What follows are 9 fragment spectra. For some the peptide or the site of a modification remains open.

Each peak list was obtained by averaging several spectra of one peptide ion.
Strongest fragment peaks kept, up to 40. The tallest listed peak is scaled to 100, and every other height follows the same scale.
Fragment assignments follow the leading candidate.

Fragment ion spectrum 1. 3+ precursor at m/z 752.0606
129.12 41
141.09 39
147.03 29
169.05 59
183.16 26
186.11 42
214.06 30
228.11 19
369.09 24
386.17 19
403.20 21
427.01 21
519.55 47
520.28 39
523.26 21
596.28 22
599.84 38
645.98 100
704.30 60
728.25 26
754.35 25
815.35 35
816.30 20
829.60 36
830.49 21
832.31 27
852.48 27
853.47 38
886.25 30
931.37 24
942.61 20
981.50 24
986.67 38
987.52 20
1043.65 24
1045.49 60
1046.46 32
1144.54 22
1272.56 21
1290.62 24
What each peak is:
147.03 y1 +K
403.20 y3 +QK
704.30 y6 +GED
832.31 y7 +Q
931.37 y8 +V
1045.49 y9 +N
523.26 y9^2
1144.54 y10 +V
1272.56 y12 +GA
829.60 y16^2
886.25 y17^2 +L
986.67 y19^2 +SN
1043.65 y20^2 +I
169.05 b2 +AP
369.09 b4 +IS
596.28 b6 +NL
754.35 b8 +TG
853.47 b9 +V
520.28 b11^2 +Q(+0.98)G
129.12 y1-18
386.17 y3-17
815.35 y7-17
981.50 b20-18^2
141.09 a2
816.30 y7-17 13C
1046.46 y9 13C
Top hit: APISNLTGVQ(+0.98)GAVNVQGEDQKK
Confidence: very likely
Lower-ranked matches: APISN(+0.98)LTGVQGAVNVQGEDQKK [long shot]
These differ only in where the modification sits.
Matched intensity: 64%

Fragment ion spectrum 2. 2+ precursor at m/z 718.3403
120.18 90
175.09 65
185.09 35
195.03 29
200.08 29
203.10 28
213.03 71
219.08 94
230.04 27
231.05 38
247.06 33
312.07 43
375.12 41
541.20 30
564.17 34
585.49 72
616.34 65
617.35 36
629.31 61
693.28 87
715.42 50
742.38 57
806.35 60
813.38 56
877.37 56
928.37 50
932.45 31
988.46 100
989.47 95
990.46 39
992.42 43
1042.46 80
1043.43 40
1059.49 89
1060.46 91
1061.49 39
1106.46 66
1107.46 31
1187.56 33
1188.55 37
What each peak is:
175.09 y1 +R
564.17 y4 +M(+15.99)LE
693.28 y5 +E
806.35 y6 +I
877.37 y7 +A
992.42 y8 +D
1106.46 y9 +N
231.05 b2 +ET
213.03 b2-18
312.07 b3-18
541.20 b5-18
203.10 a2
1107.46 y9 13C
Top hit: ETVNDAIEM(+15.99)LER
Confidence: near certain
Lower-ranked matches: nothing close
Matched intensity: 30%

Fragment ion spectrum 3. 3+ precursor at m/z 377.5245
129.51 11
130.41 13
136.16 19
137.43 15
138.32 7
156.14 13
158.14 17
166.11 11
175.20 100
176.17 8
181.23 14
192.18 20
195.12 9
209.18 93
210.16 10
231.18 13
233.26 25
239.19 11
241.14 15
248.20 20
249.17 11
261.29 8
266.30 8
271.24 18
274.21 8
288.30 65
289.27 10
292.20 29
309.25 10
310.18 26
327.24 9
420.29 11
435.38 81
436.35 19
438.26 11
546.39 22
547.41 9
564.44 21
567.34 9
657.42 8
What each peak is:
175.20 y1 +R
288.30 y2 +I
435.38 y3 +F
564.44 y4 +E
209.18 b2 +AH
310.18 b3 +T
438.26 b4 +Q
567.34 b5 +E
158.14 y1-17
271.24 y2-17
292.20 b3-18
420.29 b4-18
181.23 a2
436.35 y3 13C
Top hit: AHTQEEFIR
Confidence: near certain
Lower-ranked matches: nothing close
Matched intensity: 62%

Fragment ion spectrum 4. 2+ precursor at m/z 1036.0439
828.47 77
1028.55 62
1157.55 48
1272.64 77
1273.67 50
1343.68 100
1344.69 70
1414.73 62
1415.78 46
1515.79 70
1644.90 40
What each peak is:
828.47 y8
1028.55 y10 +AE
1157.55 y11 +E
1272.64 y12 +D
1343.68 y13 +A
1414.73 y14 +A
1515.79 y15 +T
1644.90 y16 +E
1273.67 y12 13C
1344.69 y13 13C
1415.78 y14 13C
Top hit: EALIETAADEAEGADILLVK
Confidence: very likely
Lower-ranked matches: nothing close
Matched intensity: 100%

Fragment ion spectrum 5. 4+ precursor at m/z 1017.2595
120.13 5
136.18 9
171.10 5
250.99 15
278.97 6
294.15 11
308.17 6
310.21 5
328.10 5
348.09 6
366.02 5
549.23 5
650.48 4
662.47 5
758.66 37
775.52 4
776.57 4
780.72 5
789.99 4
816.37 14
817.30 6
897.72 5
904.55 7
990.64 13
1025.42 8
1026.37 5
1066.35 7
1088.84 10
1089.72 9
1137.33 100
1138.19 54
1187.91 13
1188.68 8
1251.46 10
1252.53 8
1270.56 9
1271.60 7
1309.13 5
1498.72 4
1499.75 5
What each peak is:
294.15 y2 +FK
662.47 y5 +RPD
816.37 y7 +PG
1066.35 y9 +SY
1270.56 y11 +GF
1498.72 y13 +EV
1088.84 y19^2
1137.33 y20^2 +P
758.66 y20^3
1309.13 y23^2 +ELT
278.97 b2 +DY
366.02 b3 +S
1025.42 b8
1251.46 b10 +PE
789.99 b13^2 +PTE
348.09 b3-18
250.99 a2
1187.91 y21^2 or b31^3
120.13 Imm-F
136.18 Imm-Y
817.30 y7 13C
1026.37 b8 13C
1271.60 y11 13C
1499.75 y13 13C
Top hit: DYSVEFHFPEPTELTPPLLQ(+0.98)LIEVGFSYPGRPDFK
Confidence: very likely
Lower-ranked matches: nothing close
Matched intensity: 67%

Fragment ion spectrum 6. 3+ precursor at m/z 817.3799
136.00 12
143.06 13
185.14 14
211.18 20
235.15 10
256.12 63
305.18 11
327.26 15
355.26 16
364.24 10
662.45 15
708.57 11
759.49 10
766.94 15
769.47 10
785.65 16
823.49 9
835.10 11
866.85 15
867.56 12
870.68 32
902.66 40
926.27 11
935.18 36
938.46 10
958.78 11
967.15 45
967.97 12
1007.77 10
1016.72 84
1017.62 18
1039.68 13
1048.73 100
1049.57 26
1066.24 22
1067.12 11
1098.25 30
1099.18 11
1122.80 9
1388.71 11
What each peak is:
305.18 y3 +SAK
708.57 y6 +QM(+15.99)Q
823.49 y7 +D
938.46 y8 +D
766.94 y13^2
866.85 y15^2 +VT
902.66 y16^2 +A
967.15 y17^2 +E
1048.73 y18^2 +Y
1098.25 y19^2 +V
143.06 b2 +AA
256.12 b3 +L
355.26 b4 +V
1039.68 y18-18^2
327.26 a4
136.00 Imm-Y
Top hit: AALVYEAVTGRHEDDDQM(+15.99)QSAK
Confidence: near certain
Lower-ranked matches: nothing close
Matched intensity: 49%

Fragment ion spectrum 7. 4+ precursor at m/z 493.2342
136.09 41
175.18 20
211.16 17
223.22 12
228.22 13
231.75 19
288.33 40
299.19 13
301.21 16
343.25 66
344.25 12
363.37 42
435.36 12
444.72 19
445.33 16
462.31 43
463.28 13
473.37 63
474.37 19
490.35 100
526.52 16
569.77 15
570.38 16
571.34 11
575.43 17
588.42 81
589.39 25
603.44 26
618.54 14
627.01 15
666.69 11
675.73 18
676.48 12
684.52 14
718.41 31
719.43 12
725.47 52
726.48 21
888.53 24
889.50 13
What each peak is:
175.18 y1 +R
473.37 y4 +NLA
588.42 y5 +N(+0.98)
725.47 y6 +H
363.37 y6^2
888.53 y7 +Y
526.52 y8^2 +Y
569.77 y9^2 +S
627.01 y10^2 +N
684.52 y11^2 +D
228.22 b2 +AR
343.25 b3 +D
490.35 b4 +F
603.44 b5 +L
718.41 b6 +D
211.16 b2-17
575.43 a5
136.09 Imm-Y
474.37 y4 13C
589.39 y5 13C
719.43 b6 13C
726.48 y6 13C
889.50 y7 13C
Top hit: ARDFLDNSYYHN(+0.98)NLAR
Confidence: likely
Lower-ranked matches: ARDFLDNSYYHNN(+0.98)LAR [long shot]
These differ only in where the modification sits.

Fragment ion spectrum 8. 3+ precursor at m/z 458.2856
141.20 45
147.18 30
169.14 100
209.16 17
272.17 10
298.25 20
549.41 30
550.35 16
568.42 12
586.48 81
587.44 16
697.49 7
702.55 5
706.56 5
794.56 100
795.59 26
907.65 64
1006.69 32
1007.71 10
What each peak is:
586.48 y5
794.56 y7 +AH
907.65 y8 +I
1006.69 y9 +V
169.14 b2 +AP
568.42 y5-18
706.56 y6-17
141.20 a2
587.44 y5 13C
795.59 y7 13C
1007.71 y9 13C
Top hit: APVVVIAHQAVLR
Confidence: very likely
Lower-ranked matches: nothing close
Matched intensity: 78%

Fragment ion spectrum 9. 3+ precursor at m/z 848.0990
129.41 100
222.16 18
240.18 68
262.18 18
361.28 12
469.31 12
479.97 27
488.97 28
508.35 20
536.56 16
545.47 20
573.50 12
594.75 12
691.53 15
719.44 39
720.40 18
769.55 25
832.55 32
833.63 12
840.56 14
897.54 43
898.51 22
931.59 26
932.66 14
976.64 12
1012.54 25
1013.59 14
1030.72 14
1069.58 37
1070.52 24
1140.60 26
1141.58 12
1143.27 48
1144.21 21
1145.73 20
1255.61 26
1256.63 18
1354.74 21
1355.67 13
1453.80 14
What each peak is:
262.18 y2 +DK
361.28 y3 +V
508.35 y4 +F
769.55 y7 +GGF
840.56 y8 +A
897.54 y9 +G
1012.54 y10 +N(+0.98)
1069.58 y11 +G
1140.60 y12 +A
1255.61 y13 +D
1354.74 y14 +V
1453.80 y15 +V
1143.27 y22^2
129.41 b2^2 +EK
976.64 b8
488.97 b8^2
545.47 b9^2 +I
240.18 b2-18
898.51 y9 13C
1013.59 y10 13C
1070.52 y11 13C
1141.58 y12 13C
1256.63 y13 13C
1355.67 y14 13C
Top hit: EKPLEELHIVVDAGN(+0.98)GAGGFFVDK
Confidence: near certain
Lower-ranked matches: nothing close
Matched intensity: 68%

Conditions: Source organism: Zea mays. Which fragmentation method? HCD. The fragment scans are low resolution (about ±0.5 m/z).